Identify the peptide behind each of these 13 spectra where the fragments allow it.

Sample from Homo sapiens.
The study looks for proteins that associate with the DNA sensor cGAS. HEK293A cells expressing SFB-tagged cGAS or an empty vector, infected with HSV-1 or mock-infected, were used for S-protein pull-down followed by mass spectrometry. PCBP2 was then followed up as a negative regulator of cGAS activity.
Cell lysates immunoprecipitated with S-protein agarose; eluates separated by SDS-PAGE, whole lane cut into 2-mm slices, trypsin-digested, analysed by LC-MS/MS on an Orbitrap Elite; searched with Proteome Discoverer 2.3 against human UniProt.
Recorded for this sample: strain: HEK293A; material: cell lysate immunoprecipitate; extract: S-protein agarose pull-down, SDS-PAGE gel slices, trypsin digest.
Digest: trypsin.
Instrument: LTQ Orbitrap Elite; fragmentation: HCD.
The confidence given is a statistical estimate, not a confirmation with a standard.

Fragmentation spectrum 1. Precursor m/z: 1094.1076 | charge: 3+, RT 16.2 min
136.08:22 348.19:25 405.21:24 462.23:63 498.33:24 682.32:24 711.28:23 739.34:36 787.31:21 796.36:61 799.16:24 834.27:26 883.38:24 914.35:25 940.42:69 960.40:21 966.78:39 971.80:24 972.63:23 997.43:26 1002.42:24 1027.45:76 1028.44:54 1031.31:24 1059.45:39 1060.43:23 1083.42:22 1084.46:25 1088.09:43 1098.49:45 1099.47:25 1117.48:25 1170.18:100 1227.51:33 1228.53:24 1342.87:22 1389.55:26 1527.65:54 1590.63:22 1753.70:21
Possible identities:
1. GGSGGSHGGGSGFGGE(cam)SGGSYGGGEEASGSGGGYGGGSGK 0.25
2. GGSGGSH(cam)GGGSGFGGESGGSYGGGEEASGSGGGYGGGSGK 0.10
3. anything else 0.65
The fragments leave the site open.
What each peak is (first sequence): 136.08 [immonium Y], 348.19 [y4], 405.21 [y5], 462.23 [y6], 682.32 [y8], 711.28 [b10], 739.34 [y9], 796.36 [y10], 883.38 [y11], 940.42 [y12], 1002.42 [b13], 1027.45 [y13], 1088.09 [precursor-H2O 3+], 1098.49 [y14], 1227.51 [y15], 1389.55 [b17], 1527.65 [y19], 1590.63 [b20], 1753.70 [b21]

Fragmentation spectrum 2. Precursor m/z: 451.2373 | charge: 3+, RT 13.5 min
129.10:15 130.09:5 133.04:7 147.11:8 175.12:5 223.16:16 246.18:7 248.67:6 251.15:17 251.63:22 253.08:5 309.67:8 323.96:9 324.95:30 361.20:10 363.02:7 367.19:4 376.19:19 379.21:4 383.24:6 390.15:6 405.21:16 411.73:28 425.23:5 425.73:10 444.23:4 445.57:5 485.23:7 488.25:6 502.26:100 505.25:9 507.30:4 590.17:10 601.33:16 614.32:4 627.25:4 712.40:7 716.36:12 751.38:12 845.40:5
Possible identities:
1. HIQKEDVPSE(me)R 0.85
2. anything else 0.15
From protein: Alpha-S1-casein (CSN1S1, P02662)
What each peak is: 175.12 [y1], 223.16 [a2], 251.15 [b2], 251.63 [y4 2+], 309.67 [b5-H2O 2+], 361.20 [b3-H2O], 367.19 [b6-H2O 2+], 376.19 [b6 2+], 379.21 [b3], 405.21 [y3], 425.73 [b7 2+], 485.23 [y4-NH3], 502.26 [y4], 507.30 [b4], 601.33 [y5], 716.36 [y6], 751.38 [b6], 845.40 [y7]

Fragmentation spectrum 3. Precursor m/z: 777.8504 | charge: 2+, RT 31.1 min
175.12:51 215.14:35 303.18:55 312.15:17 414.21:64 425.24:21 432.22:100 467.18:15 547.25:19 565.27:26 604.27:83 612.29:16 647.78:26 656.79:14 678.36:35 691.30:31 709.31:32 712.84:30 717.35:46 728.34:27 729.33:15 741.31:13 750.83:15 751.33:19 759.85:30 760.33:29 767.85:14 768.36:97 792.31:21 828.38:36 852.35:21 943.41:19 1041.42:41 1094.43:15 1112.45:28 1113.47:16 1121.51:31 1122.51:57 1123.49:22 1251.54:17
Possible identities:
1. ELSLAGNELGDEGAR with an aluminium ion in place of three protons (+23.958 Da) (unlocalised) 0.90
From protein: Ribonuclease inhibitor (RNH1, P13489)
What each peak is: 175.12 [y1], 215.14 [a2], 303.18 [y3], 312.15 [b3-H2O], 414.21 [y4-H2O], 425.24 [b4-H2O], 432.22 [y4], 547.25 [y5], 604.27 [y6], 647.78 [y13-H2O 2+], 656.79 [y13 2+], 717.35 [y7], 852.35 [y8-H2O], 1041.42 [y10], 1094.43 [y11-H2O], 1112.45 [y11], 1123.49 [b11]

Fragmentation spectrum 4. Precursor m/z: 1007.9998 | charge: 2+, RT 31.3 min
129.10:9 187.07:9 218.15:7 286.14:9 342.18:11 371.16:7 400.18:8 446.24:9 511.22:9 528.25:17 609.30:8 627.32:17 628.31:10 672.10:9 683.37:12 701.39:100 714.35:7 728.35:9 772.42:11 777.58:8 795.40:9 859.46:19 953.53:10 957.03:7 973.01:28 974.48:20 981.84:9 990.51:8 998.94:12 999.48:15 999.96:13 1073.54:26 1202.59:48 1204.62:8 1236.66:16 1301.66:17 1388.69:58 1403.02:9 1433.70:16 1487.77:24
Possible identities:
1. GQ(deam)VGGQVSVEVDSAPGTDLAK 0.98
From protein: Keratin, type I cytoskeletal 19 (KRT19, P08727)
What each peak is: 129.10 [y1-H2O], 187.07 [b2], 218.15 [y2], 286.14 [b3], 342.18 [internal VGGQ], 371.16 [internal DSAP], 400.18 [b5], 511.22 [b6-NH3], 528.25 [b6], 609.30 [b7-H2O], 627.32 [b7], 683.37 [y7-H2O], 701.39 [y7], 714.35 [b8], 772.42 [y8], 795.40 [b9-H2O], 859.46 [y9], 974.48 [y10], 999.48 [precursor-NH3 2+], 1073.54 [y11], 1202.59 [y12], 1301.66 [y13], 1388.69 [y14], 1487.77 [y15]

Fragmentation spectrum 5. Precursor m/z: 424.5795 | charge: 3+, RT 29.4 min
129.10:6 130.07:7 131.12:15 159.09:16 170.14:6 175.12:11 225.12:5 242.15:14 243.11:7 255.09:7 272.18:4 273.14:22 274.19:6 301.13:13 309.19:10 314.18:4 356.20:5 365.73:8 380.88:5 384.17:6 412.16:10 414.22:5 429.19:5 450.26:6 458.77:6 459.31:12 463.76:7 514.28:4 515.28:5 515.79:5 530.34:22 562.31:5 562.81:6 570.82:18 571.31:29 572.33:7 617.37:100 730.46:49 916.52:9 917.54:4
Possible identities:
1. IQNWLSAK(cam)VR 0.90
From protein: Cyclic GMP-AMP synthase (CGAS, Q8N884)
What each peak is: 159.09 [immonium W], 175.12 [y1], 225.12 [b2-NH3], 242.15 [b2], 243.11 [internal QN], 273.14 [internal NW-CO], 274.19 [y2], 301.13 [internal NW], 309.19 [y5 2+], 356.20 [b3], 365.73 [y6 2+], 414.22 [internal NWL], 429.19 [internal QNW], 450.26 [y7-NH3 2+], 458.77 [y7 2+], 459.31 [y3], 515.79 [y8 2+], 530.34 [y4], 570.82 [y9-H2O 2+], 571.31 [y9-NH3 2+], 617.37 [y5], 730.46 [y6]

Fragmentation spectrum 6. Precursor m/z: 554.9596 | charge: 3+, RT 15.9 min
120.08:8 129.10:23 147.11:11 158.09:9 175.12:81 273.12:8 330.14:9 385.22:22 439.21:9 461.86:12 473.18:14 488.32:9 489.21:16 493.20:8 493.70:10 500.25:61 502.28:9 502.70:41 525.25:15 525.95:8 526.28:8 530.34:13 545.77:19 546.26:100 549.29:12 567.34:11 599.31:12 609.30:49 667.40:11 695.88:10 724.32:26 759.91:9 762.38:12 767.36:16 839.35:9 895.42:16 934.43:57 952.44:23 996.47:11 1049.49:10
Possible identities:
1. SGGASH(cam)SELIHNLRK 0.25
2. SGGASHSE(cam)LIHNLRK 0.05
3. anything else 0.70
The fragments leave the site open.
What each peak is (first sequence): 129.10 [y1-H2O], 147.11 [y1], 273.12 [b4], 525.95 [y14 3+], 530.34 [y4], 549.29 [precursor-NH3 3+], 667.40 [y5], 695.88 [y11 2+], 759.91 [y13 2+], 996.47 [b10]

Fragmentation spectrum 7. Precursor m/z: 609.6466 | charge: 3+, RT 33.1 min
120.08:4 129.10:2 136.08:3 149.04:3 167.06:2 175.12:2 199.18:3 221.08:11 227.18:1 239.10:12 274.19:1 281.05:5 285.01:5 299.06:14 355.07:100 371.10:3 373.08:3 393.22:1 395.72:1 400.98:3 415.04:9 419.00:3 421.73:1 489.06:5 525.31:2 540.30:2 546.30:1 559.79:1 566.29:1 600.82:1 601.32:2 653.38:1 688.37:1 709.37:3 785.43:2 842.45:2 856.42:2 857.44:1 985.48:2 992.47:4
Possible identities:
1. RFELYFQ(deam)GPSSNKPR 0.85
2. anything else 0.15
From protein: DNA replication licensing factor MCM7 (MCM7, P33993)
What each peak is: 120.08 [immonium F], 136.08 [immonium Y], 175.12 [y1], 393.22 [y7 2+], 421.73 [y8 2+], 546.30 [b4], 559.79 [y10 2+], 688.37 [y6], 709.37 [b5], 785.43 [y7], 842.45 [y8], 856.42 [b6], 985.48 [b7]

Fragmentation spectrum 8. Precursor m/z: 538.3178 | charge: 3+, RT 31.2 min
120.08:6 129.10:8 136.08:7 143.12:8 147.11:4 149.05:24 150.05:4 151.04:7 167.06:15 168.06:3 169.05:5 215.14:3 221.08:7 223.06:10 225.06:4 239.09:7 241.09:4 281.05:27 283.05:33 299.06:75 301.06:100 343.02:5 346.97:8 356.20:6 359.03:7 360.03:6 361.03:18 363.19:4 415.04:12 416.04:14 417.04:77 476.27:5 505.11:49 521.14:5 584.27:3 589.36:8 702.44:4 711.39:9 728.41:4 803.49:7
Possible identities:
1. K(cam)RGGSPAVTLLISEK 0.20
2. (cam)-KRGGSPAVTLLISEK 0.05
3. anything else 0.75
The fragments leave the site open.
What each peak is (first sequence): 129.10 [y1-H2O], 147.11 [y1], 356.20 [b7 2+], 363.19 [y3], 476.27 [y4], 589.36 [y5], 702.44 [y6], 711.39 [b7], 803.49 [y7]

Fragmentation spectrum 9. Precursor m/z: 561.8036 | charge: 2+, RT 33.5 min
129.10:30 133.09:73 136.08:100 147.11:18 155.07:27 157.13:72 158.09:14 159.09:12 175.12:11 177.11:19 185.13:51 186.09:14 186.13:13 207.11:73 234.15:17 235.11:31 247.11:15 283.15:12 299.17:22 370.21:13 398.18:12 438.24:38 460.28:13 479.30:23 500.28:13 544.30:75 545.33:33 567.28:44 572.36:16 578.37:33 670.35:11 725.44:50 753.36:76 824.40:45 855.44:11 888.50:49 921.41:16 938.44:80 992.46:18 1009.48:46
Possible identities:
1. AYYFVK(cam)FK 0.70
2. anything else 0.30
What each peak is: 129.10 [y1-H2O], 136.08 [immonium Y], 147.11 [y1], 207.11 [a2], 235.11 [b2], 398.18 [b3], 479.30 [y3], 578.37 [y4], 725.44 [y5], 888.50 [y6]

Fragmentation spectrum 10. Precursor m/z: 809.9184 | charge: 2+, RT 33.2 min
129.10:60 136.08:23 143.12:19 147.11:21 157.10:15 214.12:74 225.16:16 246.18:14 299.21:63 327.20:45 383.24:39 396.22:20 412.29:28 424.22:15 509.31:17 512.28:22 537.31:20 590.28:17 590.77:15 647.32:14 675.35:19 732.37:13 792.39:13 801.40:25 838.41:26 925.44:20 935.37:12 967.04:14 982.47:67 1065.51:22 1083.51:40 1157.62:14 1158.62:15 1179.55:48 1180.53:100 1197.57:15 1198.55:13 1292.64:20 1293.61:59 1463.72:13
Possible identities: none found

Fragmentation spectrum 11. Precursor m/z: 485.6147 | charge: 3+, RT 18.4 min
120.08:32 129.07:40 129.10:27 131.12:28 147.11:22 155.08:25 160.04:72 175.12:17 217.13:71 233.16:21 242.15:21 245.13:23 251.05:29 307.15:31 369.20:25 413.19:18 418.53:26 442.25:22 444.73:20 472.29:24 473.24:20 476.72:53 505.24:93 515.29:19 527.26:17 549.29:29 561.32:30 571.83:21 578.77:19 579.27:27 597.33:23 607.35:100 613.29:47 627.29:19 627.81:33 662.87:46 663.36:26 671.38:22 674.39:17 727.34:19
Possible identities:
1. LQALEKDK(cam)PSLR 0.35
2. LQALEK(cam)DKPSLR 0.30
3. LQALE(cam)KDKPSLR 0.05
4. LQALEKD(cam)KPSLR 0.05
5. anything else 0.25
The fragments leave the site open.
What each peak is (first sequence): 175.12 [y1], 242.15 [b2], 442.25 [y7-NH3 2+], 472.29 [y4], 515.29 [y8 2+], 571.83 [y9 2+], 607.35 [y10 2+], 662.87 [y11-NH3 2+], 671.38 [y11 2+]

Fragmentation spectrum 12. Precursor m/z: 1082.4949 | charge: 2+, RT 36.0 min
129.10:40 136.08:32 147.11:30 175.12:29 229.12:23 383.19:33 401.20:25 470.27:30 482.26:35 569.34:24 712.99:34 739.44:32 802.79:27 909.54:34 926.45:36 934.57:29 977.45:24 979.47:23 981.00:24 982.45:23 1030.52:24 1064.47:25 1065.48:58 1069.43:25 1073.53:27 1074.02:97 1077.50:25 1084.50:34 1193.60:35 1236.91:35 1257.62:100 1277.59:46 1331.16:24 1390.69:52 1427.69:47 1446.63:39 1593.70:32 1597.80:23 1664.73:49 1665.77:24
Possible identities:
1. DLATVAFC(cam)DAQSTQ(deam)EIHEK 0.50
2. DLATVAFC(cam)DAQ(deam)STQEIHEK 0.30
3. anything else 0.20
The fragments leave the site open.
What each peak is (first sequence): 129.10 [y1-H2O], 147.11 [y1], 229.12 [b2], 383.19 [b4-H2O], 401.20 [b4], 482.26 [b5-H2O], 1064.47 [b10], 1446.63 [y12], 1593.70 [y13], 1664.73 [y14]

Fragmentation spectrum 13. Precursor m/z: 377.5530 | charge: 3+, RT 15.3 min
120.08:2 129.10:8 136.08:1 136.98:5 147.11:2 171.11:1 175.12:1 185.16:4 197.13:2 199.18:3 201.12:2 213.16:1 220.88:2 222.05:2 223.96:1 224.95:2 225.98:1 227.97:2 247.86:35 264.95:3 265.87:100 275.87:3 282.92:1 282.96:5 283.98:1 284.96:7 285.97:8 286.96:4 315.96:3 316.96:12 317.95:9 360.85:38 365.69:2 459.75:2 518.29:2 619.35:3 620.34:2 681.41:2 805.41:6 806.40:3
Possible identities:
1. VLLGETGK(cam)EK 0.30
2. VLLGETGKE(cam)K 0.05
3. anything else 0.65
The fragments leave the site open.
What each peak is (first sequence): 129.10 [y1-H2O], 147.11 [y1], 185.16 [a2], 213.16 [b2], 365.69 [y6-H2O 2+], 459.75 [y8 2+], 518.29 [y4], 619.35 [y5], 805.41 [y7]